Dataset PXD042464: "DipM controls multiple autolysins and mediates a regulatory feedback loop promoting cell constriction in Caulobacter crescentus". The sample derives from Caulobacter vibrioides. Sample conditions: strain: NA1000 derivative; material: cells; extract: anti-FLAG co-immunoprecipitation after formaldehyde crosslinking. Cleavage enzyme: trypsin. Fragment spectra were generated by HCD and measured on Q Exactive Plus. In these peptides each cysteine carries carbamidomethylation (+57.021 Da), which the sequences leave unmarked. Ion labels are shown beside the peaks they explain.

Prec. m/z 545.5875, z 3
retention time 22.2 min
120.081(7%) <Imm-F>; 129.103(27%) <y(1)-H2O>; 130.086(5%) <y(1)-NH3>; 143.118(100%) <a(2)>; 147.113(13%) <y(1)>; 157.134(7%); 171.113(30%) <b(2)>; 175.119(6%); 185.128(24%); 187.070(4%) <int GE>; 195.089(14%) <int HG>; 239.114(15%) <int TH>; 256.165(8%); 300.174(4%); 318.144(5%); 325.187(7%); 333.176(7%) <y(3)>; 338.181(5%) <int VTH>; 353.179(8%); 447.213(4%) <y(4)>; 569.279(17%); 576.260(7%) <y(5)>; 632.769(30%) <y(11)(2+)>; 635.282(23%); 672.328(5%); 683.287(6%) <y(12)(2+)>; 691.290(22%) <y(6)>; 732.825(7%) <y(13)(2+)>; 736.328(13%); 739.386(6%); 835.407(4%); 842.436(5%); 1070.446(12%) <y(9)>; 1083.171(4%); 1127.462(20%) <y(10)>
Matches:
* AVVTHGFTMDENGEK, secure
Modified residues: none
Formula: C69H107N19O25S
Precursor error: +0.0 ppm
Intensity explained: 69%
Backbone bonds with an ion: 10 of 14
Protein match: Isoleucine--tRNA ligase (ileS, Q9AAA5)
Residues: 628-642
Residues whose order the peaks leave open: A1-V2, F7-M9, G13-E14